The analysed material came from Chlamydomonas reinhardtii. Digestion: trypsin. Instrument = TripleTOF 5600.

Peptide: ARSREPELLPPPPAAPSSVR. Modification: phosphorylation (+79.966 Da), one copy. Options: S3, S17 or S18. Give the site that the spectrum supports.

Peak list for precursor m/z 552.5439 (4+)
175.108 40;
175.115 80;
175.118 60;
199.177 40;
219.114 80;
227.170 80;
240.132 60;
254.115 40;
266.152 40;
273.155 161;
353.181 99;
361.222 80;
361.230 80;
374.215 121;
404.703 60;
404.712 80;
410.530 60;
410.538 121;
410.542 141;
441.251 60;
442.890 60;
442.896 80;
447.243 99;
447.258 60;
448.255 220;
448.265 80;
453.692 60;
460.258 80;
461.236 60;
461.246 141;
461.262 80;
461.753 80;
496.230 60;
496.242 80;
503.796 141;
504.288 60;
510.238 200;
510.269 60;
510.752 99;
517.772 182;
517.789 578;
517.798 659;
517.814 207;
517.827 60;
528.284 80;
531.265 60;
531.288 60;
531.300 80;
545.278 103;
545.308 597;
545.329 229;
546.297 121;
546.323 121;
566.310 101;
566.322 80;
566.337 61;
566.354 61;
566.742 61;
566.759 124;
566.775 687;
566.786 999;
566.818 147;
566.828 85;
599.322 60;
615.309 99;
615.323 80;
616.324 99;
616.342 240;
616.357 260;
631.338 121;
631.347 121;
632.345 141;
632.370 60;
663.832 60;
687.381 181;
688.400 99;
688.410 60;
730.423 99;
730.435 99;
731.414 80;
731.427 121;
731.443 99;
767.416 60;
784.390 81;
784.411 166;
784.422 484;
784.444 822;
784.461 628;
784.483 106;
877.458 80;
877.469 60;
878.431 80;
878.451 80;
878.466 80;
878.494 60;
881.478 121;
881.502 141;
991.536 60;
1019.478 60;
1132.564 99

The site that agrees with y5 at 545.308, b9 2+ at 566.775 and y8 at 784.422 is S3 and not S17. What is seen for y5 at 545.308, b9 2+ at 566.775 and y8 at 784.422 fits S3 and does not fit S18. The modification resides on S3; written in full, ARS[+79.9663]REPELLPPPPAAPSSVR.

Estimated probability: 99%
Assigned peaks: 566.775 [b9 2+], 545.308 [y5], 517.789 [b9-H3PO4 2+], 784.422 [y8], 616.342 [y6], 448.255 [y4], 510.238 [b8 2+], 687.381 [y7], 273.155 [y5 2+], 461.246 [b8-H3PO4 2+], 410.538 [b10 3+], 881.478 [y9], 615.309 [b10 2+], 616.324 [b17 3+], 1132.564 [b9], 361.222 [y3], 460.258 [int PPPPA], 528.284 [y5-NH3], 566.322 [b10-H3PO4 2+], 175.118 [y1], 404.703 [b7-H3PO4 2+], 441.251 [y9 2+], 442.890 [b11 3+], 453.692 [b7 2+], 531.265 [b14 3+], 599.322 [y6-NH3], 663.832 [b11 2+], 767.416 [y8-NH3], 1019.478 [b8], 266.152 [int PPA]